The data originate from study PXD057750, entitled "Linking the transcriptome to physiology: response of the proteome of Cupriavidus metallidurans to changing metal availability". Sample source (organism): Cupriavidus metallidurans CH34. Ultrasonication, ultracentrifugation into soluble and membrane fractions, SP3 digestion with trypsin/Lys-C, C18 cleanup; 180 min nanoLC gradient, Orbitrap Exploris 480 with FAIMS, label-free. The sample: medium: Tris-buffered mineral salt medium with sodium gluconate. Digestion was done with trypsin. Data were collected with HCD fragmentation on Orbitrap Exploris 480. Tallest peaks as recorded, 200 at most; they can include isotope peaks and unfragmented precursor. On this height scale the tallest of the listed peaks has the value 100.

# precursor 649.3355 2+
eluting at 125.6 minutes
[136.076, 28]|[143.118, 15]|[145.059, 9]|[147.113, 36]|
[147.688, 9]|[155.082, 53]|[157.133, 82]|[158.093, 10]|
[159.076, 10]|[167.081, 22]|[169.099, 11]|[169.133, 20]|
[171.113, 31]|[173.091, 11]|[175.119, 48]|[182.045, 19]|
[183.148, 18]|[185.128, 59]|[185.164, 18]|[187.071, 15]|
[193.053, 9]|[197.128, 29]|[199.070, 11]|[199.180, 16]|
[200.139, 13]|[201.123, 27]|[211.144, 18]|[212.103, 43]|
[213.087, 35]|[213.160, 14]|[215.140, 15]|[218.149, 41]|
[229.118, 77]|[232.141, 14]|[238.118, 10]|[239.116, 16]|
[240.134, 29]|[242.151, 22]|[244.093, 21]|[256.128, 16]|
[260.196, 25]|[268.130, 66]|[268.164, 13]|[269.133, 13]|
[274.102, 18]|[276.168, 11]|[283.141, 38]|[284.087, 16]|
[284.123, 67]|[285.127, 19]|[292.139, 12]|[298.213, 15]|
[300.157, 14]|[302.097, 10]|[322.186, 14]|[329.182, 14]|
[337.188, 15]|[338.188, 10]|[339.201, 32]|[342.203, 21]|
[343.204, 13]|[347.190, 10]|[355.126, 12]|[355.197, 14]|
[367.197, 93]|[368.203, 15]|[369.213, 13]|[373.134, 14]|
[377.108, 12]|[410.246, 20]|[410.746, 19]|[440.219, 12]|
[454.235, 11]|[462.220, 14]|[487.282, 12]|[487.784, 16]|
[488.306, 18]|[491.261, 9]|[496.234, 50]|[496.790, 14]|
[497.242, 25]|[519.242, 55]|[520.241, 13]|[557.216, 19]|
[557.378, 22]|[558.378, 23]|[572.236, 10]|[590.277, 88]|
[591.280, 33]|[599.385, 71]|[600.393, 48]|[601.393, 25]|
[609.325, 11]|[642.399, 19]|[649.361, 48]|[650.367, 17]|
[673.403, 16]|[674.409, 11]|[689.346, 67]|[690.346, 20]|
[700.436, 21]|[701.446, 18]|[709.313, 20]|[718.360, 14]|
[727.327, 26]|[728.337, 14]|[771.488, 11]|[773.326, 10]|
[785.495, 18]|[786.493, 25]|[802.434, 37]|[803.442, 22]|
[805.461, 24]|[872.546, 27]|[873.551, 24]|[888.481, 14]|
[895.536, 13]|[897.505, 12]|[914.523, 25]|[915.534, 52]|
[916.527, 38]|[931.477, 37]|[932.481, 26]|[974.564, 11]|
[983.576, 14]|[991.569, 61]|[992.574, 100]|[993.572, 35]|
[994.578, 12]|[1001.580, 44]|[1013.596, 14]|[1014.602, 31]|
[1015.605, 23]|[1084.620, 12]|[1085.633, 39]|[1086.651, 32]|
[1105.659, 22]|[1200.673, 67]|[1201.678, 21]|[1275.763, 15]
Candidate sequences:
#1 GN(-17.03)LVELVAGDEAK (prob. 70%)
Neutral mass: 1296.656 Da
Ion assignments: 367.197 (b4+) | 590.277 (y6+) | 689.346 (y7+) | 268.130 (b3+) | 519.242 (y5+) | 496.234 (b5+) | 218.149 (y2+) | 802.434 (y8+) | 931.477 (y9+) | 147.113 (y1+) | 591.280 (y6+ iso1) | 339.201 (a4+) | 240.134 (a3+) | 201.123 (y2-NH3+) | 932.481 (y9+ iso1) | 497.242 (b5+ iso1) | 803.442 (y8+ iso1) | 244.093 (internal-AGD) | 342.203 (internal-LVE) | 690.346 (y7+ iso1) | 284.087 (internal-GDE-H2O) | 368.203 (b4+ iso1) | 462.220 (y4+) | 329.182 (y3-H2O+) | 373.134 (internal-AGDE) | 200.139 (y2-H2O+) | 520.241 (y5+ iso1) | 269.133 (b3+ iso1) | 609.325 (b6+) | 347.190 (y3+) | 302.097 (internal-GDE)